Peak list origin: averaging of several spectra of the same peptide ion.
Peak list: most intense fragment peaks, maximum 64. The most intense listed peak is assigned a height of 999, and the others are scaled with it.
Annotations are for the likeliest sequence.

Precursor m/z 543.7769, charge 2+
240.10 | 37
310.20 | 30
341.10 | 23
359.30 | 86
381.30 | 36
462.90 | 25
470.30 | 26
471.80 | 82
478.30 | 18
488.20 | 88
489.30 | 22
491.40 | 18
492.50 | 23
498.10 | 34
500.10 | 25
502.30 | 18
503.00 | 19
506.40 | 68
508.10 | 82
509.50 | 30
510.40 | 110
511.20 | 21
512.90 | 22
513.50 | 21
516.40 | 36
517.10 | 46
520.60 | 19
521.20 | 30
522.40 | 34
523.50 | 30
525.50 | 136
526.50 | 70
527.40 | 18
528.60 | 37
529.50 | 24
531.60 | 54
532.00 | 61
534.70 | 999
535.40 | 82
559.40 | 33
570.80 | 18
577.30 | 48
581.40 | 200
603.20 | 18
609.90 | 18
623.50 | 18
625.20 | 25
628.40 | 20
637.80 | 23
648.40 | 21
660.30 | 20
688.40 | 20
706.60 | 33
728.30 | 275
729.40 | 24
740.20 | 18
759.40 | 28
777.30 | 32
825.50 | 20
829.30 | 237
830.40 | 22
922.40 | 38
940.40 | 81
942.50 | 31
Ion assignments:
534.70  parent-18(2+)
728.30  y6
829.30  y7
581.40  y5
510.40  y4
488.20  b5-18
359.30  b4
471.80  y8(2+)
940.40  b9
506.40  b5
577.30  b6
240.10  b3-18
381.30  y3
559.40  b6-18
706.60  b7
942.50  y8
310.20  y2
759.40  b8-18
729.40  y6 13C
830.40  y7 13C
489.30  b5-18 13C
511.20  y4 13C
688.40  b7-18
Putative peptide: GSLTFAEAYK (0.99)
Protein: Triacylglycerol lipase ptl2 (ptl2, O14115)
Taxon: Schizosaccharomyces pombe
Order not shown by the fragments: G1-S2

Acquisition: The sample derives from Schizosaccharomyces pombe. The experiment used CID for fragmentation. Low-resolution MS/MS; allow 0.5 m/z on fragment masses.